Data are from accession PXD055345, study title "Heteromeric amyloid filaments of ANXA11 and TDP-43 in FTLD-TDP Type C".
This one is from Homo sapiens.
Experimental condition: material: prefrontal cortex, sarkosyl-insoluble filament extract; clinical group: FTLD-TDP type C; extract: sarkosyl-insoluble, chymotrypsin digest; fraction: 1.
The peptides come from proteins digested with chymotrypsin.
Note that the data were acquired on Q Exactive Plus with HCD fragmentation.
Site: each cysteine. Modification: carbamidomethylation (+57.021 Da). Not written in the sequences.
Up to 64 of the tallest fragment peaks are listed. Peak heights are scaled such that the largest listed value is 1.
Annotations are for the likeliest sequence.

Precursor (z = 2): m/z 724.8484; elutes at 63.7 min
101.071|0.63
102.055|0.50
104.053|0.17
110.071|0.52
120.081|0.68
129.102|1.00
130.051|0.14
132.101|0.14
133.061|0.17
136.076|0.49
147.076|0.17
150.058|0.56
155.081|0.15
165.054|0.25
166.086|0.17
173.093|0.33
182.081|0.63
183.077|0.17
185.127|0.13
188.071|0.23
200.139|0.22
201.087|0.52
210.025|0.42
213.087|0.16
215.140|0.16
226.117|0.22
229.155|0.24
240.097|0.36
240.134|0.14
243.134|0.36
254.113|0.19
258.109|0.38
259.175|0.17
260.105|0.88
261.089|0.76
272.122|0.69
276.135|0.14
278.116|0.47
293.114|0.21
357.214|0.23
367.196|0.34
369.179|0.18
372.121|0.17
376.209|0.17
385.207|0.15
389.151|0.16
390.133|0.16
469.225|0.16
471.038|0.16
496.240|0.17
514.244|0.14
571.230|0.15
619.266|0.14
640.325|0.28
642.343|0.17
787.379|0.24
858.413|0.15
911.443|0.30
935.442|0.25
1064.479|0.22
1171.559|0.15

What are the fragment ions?
y1+ +M (150.058), y2+ +Q (278.116), y8+ (935.442), y9+ +E (1064.479), b2+ +EA (201.087), b3+ +A (272.122), b4+ +L (385.207), b5+ +E (514.244), b8+ +EKS (858.413), b11+ +ALE (1171.559), y2-H2O+ (260.105), y2-NH3+ (261.089), y3-H2O+ (389.151), y3-NH3+ (390.133), b2-H2O+ (183.077), b3-H2O+ (254.113), b4-H2O+ (367.196), b5-H2O+ (496.240), b9-H2O+ (911.443), a1+ (102.055), a2+ (173.093), Imm-Q (101.071), Imm-M (104.053)

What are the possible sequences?
EAALEEKSALEQM [99%]

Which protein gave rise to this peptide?
Cytoplasmic dynein 1 heavy chain 1 (DYNC1H1, Q14204), residues 53 to 65.

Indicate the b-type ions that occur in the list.
b2, b3, b4, b5, b8 and b11.

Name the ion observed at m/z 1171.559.
The ion b11+ gives the peak at m/z 1171.559; it corresponds to the first 11 residues (EAALEEKSALE), charge 1+.